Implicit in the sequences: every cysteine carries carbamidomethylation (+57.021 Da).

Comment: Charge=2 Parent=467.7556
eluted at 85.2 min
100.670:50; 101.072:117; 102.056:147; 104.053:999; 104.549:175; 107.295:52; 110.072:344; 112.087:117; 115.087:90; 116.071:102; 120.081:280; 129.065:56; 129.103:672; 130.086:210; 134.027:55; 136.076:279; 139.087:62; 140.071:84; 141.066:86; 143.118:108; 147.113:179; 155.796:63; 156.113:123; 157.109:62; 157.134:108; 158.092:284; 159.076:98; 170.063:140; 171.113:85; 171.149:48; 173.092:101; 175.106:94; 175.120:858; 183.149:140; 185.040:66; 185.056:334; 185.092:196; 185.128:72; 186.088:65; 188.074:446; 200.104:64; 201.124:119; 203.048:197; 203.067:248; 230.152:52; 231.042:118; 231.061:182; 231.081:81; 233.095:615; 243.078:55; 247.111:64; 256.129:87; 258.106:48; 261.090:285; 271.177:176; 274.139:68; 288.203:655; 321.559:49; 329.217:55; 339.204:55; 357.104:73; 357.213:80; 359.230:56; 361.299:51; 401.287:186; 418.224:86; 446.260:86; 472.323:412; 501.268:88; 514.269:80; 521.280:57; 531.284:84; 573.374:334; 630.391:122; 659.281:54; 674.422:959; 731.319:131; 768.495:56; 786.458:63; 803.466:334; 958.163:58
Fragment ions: immonium E at 102.056; immonium M at 104.053; immonium R-NH3 at 112.087; y1-H2O at 157.109; AI-CO internal at 157.134; y1-NH3 at 158.092; TA internal at 173.092; y1 at 175.120; AI internal at 185.128; a2 at 233.095; b2-H2O at 243.078; TTA-H2O internal at 256.129; b2 at 261.090; y2-NH3 at 271.177; TTA internal at 274.139; y2 at 288.203; y3 at 401.287; y4 at 472.323; y5 at 573.374; y6 at 674.422; y7 at 803.466
Best match: METTAIIR (prob. 0.99)
Molecular formula: C39H71N11O13S
Calculated mass: 933.4954 Da
Error: +1.4 ppm
Matched intensity: 48%
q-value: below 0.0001
Taxon: Bordetella bronchiseptica
Order not fixed by the main ion series: none

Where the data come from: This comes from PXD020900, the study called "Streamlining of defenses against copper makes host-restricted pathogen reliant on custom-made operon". Material from Bordetella bronchiseptica was analysed. Recorded for this sample: material: cells; medium: Stainer-Scholte medium. Proteins were proteolysed with trypsin. Data were collected on Q Exactive.